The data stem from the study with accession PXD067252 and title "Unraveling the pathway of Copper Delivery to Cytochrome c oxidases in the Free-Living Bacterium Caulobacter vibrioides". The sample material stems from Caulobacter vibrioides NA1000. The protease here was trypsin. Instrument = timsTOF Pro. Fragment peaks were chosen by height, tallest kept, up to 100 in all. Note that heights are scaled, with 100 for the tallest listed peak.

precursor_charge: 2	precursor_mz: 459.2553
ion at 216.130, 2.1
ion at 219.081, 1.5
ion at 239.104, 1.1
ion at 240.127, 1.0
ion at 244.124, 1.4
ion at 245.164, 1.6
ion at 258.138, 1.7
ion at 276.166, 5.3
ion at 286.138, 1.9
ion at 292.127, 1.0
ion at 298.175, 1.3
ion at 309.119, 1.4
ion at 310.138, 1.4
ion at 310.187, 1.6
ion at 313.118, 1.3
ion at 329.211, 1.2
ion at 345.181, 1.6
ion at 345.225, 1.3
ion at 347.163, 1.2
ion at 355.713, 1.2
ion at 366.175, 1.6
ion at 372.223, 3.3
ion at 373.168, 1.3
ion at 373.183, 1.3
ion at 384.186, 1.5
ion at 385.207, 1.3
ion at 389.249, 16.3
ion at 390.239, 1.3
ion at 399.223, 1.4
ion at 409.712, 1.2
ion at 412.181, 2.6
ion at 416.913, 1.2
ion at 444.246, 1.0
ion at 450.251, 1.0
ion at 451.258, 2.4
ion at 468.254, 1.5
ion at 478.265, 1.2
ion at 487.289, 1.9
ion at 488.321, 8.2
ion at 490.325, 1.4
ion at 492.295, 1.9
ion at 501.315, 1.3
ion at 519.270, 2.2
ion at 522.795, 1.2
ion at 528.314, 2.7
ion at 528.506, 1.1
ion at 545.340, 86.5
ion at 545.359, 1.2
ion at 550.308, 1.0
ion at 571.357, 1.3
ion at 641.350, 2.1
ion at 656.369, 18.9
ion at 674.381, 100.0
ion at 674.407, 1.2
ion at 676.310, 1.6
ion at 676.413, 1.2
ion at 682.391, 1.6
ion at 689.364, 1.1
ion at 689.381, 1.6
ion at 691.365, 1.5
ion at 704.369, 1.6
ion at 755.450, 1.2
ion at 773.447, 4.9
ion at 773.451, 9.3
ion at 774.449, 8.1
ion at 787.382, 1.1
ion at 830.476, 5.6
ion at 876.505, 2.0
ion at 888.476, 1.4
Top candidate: SGVEGVLTR
Confidence: confident
Other contenders: nothing close
Formula: C38H68N12O14
Calculated mass: 916.4978 Da
Precursor mass error: -1.9 ppm
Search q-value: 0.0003
Precursor neutral mass: 916.496 Da
Residues the ladder does not order: T8-R9
Peak identities: 276.166 -> y(2), 389.249 -> y(3), 488.321 -> y(4), 545.340 -> y(5), 674.381 -> y(6), 773.451 -> y(7), 830.476 -> y(8), 373.168 -> b(4), 372.223 -> y(3)-NH3, 528.314 -> y(5)-NH3, 656.369 -> y(6)-H2O, 755.450 -> y(7)-H2O, 412.181 -> b(5)-H2O, 216.130 -> a(3), 450.251 -> precursor-H2O(2+), 286.138 -> GVE internal, 385.207 -> VEGV internal, 399.223 -> EGVL internal, 774.449 -> y(7) iso1